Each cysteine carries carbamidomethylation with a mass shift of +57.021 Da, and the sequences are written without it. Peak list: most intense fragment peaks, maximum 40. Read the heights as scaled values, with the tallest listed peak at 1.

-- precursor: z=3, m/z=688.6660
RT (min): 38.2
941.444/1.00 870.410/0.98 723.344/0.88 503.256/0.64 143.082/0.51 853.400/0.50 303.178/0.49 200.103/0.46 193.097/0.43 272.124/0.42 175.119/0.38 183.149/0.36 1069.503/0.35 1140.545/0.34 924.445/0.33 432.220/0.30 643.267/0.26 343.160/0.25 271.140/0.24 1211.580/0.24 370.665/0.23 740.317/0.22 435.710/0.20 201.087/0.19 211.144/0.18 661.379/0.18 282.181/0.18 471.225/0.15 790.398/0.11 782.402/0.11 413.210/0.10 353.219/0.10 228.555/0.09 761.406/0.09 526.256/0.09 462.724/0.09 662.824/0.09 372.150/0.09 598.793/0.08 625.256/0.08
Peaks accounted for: none made
Possible identities: no reliable match

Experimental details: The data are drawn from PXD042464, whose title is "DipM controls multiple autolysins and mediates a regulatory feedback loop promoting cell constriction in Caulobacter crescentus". Organism(s): Caulobacter vibrioides. The sample: strain: NA1000 derivative; material: cells; extract: anti-FLAG co-immunoprecipitation after formaldehyde crosslinking. Peptides were generated by digestion with trypsin. Acquisition: HCD on Q Exactive Plus.